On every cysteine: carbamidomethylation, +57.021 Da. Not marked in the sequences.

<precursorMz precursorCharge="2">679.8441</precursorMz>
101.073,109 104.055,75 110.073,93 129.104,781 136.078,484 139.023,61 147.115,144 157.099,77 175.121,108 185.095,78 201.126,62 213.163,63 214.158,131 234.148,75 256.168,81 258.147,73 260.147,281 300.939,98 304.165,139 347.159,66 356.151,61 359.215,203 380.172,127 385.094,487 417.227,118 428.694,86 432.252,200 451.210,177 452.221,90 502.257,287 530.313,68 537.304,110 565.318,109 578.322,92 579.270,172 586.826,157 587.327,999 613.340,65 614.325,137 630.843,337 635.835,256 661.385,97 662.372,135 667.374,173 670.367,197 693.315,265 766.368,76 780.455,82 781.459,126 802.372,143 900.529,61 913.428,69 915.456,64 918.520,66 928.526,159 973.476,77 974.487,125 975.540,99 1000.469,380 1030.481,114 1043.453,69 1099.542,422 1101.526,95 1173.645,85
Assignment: MKVSFNETSSTK
Probability correct: 0.99
Mods: none | Molecular formula: C57H95N15O21S | Calculated monoisotopic mass: 1357.6548 Da | Share of listed intensity explained: 24% | Cleavages seen: 5 of 11 | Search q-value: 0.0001 | Protein match: Ribonuclease R (rnr, A0A5F0MHQ2) | Position in protein: 770-781 | Species: Carnobacterium divergens
Fragment assignments:
mz,ion
129.104,y(1)-H2O
1099.542,y(10)
1000.469,y(9)
260.147,b(2)
359.215,b(3)
147.115,y(1)
614.325,y(11)++
766.368,y(7)
104.055,M immonium

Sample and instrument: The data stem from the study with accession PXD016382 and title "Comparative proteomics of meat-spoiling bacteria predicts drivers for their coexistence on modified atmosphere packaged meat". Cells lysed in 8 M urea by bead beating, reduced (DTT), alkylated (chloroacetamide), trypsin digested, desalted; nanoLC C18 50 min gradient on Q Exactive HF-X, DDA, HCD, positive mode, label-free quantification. The enzyme used for digestion was trypsin. The peptide ions were fragmented by HCD; the mass spectrometer was Q Exactive HF-X.